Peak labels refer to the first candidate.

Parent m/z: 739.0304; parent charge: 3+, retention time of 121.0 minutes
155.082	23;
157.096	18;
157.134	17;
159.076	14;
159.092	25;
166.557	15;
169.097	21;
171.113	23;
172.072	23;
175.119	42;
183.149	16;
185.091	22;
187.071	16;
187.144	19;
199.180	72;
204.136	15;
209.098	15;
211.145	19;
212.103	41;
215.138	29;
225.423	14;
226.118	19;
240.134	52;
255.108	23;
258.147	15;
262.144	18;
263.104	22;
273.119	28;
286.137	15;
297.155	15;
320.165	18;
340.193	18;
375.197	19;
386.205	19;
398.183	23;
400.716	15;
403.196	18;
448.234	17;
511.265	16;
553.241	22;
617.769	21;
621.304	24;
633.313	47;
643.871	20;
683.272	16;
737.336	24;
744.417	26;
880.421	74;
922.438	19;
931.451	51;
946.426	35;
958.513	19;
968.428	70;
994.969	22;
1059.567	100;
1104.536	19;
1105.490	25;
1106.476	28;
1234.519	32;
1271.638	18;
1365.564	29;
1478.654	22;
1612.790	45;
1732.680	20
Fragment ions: 175.119 [y1 +R], 448.234 [y4 +AAM], 633.313 [y6 +QG], 968.428 [y9 +GYD], 1105.490 [y10 +H], 553.241 [y10^2], 1234.519 [y11 +E], 617.769 [y11^2], 1365.564 [y12 +M], 1478.654 [y13 +L], 946.426 [y17^2], 994.969 [y18^2 +P], 880.421 [y15-H2O^2], 199.180 [a2], 212.103 [PGG internal], 398.183 [PGGW internal], 511.265 [PGGWL internal], 159.092 [immonium W]
Putative peptide: LLPGGWLLMEHGYDQGAAMR - 0.99
Molecular formula: C99H151N27O27S2
Precursor mass error: -0.9 ppm
Intensity explained: 38%
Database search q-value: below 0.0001
Order taken from the database: G4-L7, G12-D14, Q15-G16, A17-M19

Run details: The sample originates from Cupriavidus metallidurans CH34. Experimental condition: medium: Tris-buffered mineral salt medium with sodium gluconate. The protease here was trypsin. Acquisition details: instrument Orbitrap Exploris 480, fragmentation HCD.